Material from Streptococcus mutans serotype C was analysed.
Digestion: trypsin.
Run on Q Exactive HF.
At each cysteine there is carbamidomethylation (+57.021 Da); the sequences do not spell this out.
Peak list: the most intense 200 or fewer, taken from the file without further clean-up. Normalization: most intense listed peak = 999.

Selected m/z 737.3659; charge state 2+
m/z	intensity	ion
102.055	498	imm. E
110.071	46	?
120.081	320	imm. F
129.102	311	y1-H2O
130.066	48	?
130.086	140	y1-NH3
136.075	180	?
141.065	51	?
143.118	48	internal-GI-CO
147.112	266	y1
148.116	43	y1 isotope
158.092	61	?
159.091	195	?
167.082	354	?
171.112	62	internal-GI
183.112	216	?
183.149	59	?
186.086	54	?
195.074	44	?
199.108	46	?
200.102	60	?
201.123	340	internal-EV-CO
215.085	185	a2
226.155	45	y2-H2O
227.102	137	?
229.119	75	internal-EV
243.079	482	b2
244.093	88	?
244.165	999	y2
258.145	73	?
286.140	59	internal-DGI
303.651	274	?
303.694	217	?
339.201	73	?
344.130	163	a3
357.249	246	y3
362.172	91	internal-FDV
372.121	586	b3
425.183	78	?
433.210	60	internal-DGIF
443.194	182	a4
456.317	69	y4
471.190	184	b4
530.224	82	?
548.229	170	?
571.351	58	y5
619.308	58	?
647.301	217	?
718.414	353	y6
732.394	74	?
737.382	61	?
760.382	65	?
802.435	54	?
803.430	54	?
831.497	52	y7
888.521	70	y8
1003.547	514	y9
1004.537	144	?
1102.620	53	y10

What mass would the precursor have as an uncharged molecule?
The calculation (m/z − 1.00728) × 2 returns 1472.717 Da.

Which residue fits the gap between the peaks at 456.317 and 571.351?
The gap comes to 115.034. The residue that fits is aspartate (D), residue mass 115.027.

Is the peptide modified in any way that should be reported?
Yes. Modification list: cyclisation to pyroglutamate on the N-terminus.

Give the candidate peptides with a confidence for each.
  (pyro)-QMEVDGIFDVLPK [0.99]

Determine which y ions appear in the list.
y1, y2, y3, y4, y5, y6, y7, y8, y9 and y10.